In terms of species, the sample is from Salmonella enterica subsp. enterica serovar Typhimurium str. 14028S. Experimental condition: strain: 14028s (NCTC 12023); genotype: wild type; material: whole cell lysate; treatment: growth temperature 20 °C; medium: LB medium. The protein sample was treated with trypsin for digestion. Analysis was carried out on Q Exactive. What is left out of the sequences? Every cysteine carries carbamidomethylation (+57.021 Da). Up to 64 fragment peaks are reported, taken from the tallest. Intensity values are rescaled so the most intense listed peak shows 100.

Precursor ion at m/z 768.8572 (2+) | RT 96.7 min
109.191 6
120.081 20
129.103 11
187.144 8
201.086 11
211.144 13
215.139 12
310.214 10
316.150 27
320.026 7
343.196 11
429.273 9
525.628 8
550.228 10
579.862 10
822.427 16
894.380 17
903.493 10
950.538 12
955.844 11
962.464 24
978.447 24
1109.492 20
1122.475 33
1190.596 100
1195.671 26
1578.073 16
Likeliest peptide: SDLVDLCLAACDGK (90%)
Modified residues: only the fixed ones
Formula: C62H105N17O24S2
Monoisotopic mass: 1535.6960 Da
Share of listed intensity explained: 20%
Backbone bonds with an ion: 4 of 13
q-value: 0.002
Measured neutral mass: 1535.700 Da
Residues the ladder does not order: S1-L3, D5-L6, C7-A9, A10-K14
Fragment matches:
109.191 6 ?
120.081 20 ?
129.103 11 y(1)-H2O+
187.144 8 ?
201.086 11 ?
211.144 13 ?
215.139 12 ?
310.214 10 ?
316.150 27 b(3)+
320.026 7 ?
343.196 11 ?
429.273 9 ?
525.628 8 ?
550.228 10 y(5)+
579.862 10 ?
822.427 16 ?
894.380 17 y(8)+
903.493 10 ?
950.538 12 ?
955.844 11 ?
962.464 24 ?
978.447 24 ?
1109.492 20 ?
1122.475 33 y(10)+
1190.596 100 ?
1195.671 26 ?
1578.073 16 ?